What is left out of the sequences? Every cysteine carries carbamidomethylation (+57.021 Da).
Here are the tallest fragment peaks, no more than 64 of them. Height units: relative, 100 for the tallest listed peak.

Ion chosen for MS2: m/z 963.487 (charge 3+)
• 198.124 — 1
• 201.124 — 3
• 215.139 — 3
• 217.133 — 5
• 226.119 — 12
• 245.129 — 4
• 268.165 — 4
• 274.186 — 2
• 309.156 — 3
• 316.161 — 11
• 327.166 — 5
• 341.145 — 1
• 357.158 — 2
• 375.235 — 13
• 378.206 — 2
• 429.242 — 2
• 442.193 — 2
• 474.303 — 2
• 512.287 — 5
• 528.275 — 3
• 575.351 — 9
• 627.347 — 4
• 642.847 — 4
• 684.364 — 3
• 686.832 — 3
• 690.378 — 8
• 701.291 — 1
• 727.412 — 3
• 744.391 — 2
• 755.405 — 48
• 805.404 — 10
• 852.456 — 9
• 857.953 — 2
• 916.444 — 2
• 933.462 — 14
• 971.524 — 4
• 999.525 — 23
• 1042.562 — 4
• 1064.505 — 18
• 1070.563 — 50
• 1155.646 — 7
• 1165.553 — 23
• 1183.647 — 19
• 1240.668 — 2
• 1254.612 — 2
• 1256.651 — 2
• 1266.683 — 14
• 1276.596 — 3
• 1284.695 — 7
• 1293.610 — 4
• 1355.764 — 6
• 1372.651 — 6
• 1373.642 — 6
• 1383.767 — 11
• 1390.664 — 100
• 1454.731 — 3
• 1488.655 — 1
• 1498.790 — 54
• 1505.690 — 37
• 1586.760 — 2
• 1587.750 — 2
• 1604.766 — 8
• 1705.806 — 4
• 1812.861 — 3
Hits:
- RLEEVGAPFAITVDPQTMQDDTVTVR, 0.99
Modifications: none
Elemental formula: C124H202N34O43S
Bond coverage: 21 of 25
Taxon: Nitrososphaera viennensis
Neutral mass: 2887.439 Da
Stretches of unproven order: R1-E4, V25-R26
Interpreted peaks:
274.186	y2
375.235	y3
474.303	y4
575.351	y5
690.378	y6
805.404	y7
933.462	y8
1064.505	y9
1165.553	y10
1293.610	y11
1390.664	y12
1505.690	y13
1604.766	y14
1705.806	y15
528.275	b4
627.347	b5
684.364	b6
755.405	b7
378.206	b7^2
852.456	b8
999.525	b9
1070.563	b10
1183.647	b11
1284.695	b12
642.847	b12^2
1383.767	b13
1498.790	b14
916.444	y8-NH3
1372.651	y12-H2O
1373.642	y12-NH3
686.832	y12-H2O^2
1488.655	y13-NH3
1586.760	y14-H2O
1266.683	b12-H2O
727.412	a7
1042.562	a10
1155.646	a11
1355.764	a13
198.124	internal PQ-CO
201.124	internal TV
215.139	internal IT
217.133	internal PF-CO
226.119	internal PQ
245.129	internal PF
309.156	internal PQT-H2O
327.166	internal PQT
341.145	internal DPQ
442.193	internal DPQT
701.291	internal PQTMQD

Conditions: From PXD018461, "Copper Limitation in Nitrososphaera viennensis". Species of origin: Nitrososphaera viennensis EN76. The sample: strain: EN76; material: cells; treatment: copper limitation (TETA chelator); time: 13 days; extract: TRIzol protein extract. Proteolytic enzyme: trypsin. Data acquired on Q Exactive Plus. The peak lists were processed by MaxQuant, which moves fragments of known charge to their 1+ m/z.